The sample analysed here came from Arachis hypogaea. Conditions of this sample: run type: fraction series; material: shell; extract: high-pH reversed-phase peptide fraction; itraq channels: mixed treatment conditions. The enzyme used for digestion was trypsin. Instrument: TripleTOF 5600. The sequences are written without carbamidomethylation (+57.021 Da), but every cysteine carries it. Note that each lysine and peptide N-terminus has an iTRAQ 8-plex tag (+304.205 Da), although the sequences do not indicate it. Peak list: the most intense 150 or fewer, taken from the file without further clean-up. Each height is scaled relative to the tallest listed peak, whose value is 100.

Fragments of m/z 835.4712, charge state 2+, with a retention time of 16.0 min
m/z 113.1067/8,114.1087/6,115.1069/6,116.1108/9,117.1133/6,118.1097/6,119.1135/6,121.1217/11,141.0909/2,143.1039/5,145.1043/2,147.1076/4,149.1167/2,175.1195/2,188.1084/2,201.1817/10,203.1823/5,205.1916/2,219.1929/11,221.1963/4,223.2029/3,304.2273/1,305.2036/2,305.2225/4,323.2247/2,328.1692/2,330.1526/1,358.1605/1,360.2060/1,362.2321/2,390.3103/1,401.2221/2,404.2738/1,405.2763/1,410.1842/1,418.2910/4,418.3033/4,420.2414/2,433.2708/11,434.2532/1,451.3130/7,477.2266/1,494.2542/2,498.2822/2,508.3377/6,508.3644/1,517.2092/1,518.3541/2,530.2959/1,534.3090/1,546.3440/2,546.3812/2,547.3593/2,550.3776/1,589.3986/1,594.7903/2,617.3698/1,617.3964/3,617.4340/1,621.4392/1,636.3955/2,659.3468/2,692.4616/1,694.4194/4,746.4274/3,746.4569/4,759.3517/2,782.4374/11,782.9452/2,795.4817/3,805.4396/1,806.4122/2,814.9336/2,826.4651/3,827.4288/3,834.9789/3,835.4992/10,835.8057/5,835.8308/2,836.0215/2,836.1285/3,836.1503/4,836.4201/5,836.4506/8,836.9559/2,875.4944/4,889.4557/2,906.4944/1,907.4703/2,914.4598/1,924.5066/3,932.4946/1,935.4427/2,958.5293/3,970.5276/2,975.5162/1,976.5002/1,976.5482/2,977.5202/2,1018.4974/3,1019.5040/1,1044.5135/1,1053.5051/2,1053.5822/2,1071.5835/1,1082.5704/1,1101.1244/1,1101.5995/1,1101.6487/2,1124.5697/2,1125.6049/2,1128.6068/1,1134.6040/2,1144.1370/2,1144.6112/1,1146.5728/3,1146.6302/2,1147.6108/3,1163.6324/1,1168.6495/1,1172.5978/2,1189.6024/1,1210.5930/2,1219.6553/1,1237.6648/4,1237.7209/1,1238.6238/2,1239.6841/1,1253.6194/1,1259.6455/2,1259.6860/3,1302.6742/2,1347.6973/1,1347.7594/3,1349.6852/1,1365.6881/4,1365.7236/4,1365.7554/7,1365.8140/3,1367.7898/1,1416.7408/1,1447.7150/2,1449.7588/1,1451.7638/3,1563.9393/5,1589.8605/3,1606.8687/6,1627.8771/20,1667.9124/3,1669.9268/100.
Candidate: QLAEETWGK, very high
Modifications: only the fixed ones
Intensity explained: 41%
Backbone bonds with an ion: 8 of 8
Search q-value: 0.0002
Precursor neutral mass: 1668.928 Da
Annotation: 451.3130 = y1, 508.3377 = y2, 694.4194 = y3, 795.4817 = y4, 924.5066 = y5, 1124.5697 = y7, 1237.6648 = y8, 433.2708 = b1, 546.3440 = b2, 617.3964 = b3, 746.4274 = b4, 875.4944 = b5, 906.4944 = y5-H2O, 907.4703 = y5-NH3, 1219.6553 = y8-H2O, 958.5293 = b6-H2O, 1144.6112 = b7-H2O, 405.2763 = a1, 518.3541 = a2, 589.3986 = a3, 826.4651 = prec-H2O++, 1669.9268 = prec, 113.1067 = tag reporter, 114.1087 = tag reporter, 115.1069 = tag reporter, 116.1108 = tag reporter, 117.1133 = tag reporter, 118.1097 = tag reporter, 119.1135 = tag reporter, 121.1217 = tag reporter